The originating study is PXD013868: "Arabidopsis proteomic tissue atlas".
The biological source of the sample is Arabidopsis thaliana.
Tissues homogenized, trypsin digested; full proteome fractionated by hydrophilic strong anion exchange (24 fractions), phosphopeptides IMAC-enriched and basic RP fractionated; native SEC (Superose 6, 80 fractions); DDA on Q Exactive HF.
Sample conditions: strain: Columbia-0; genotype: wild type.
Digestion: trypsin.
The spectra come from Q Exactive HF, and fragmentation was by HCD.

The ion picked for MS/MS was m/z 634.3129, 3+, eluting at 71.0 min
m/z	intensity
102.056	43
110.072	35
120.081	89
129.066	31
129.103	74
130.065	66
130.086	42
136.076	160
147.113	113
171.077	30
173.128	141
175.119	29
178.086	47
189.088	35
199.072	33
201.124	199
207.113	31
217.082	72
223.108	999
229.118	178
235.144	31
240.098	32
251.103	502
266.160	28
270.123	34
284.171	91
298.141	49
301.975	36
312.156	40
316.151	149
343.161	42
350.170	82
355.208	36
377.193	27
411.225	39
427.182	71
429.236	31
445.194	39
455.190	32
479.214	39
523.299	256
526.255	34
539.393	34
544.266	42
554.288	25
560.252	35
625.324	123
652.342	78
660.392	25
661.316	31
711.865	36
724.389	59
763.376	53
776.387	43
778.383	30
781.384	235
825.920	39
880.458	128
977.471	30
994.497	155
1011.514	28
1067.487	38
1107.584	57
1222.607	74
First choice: SYVESIDLNVEEPAAHK
P(correct): 0.99
Other candidates: none close
Intensity explained: 82%
Measured neutral mass: 1899.917 Da
Residues whose order the peaks leave open: S1-Y2, S5-I6, P13-A14
Marked peaks: imm(E) = 102.06 | imm(H) = 110.07 | y1-H2O+ = 129.10 | y1-NH3+ = 130.09 | imm(Y) = 136.08 | y1+ = 147.11 | int SI-CO = 173.13 | int ES-CO = 189.09 | int ES-H2O = 199.07 | int SI = 201.12 | int ES = 217.08 | a2+ = 223.11 | int VE = 229.12 | b2+ = 251.10 | y2-H2O+ = 266.16 | y2+ = 284.17 | int EPA = 298.14 | int VES = 316.15 | int DLN = 343.16 | b3+ = 350.17 | y3+ = 355.21 | int PAAH = 377.19 | int EEPA = 427.18 | int VESI = 429.24 | int ESID = 445.19 | b4+ = 479.21 | y5+ = 523.30 | y10++ = 554.29 | y6+ = 652.34 | b6-H2O+ = 661.32 | y13++ = 711.87 | y7-H2O+ = 763.38 | y14++ = 776.39 | y7+ = 781.38 | y15++ = 825.92 | y8+ = 880.46 | y9-NH3+ = 977.47 | y9+ = 994.50 | y10+ = 1107.58 | y11+ = 1222.61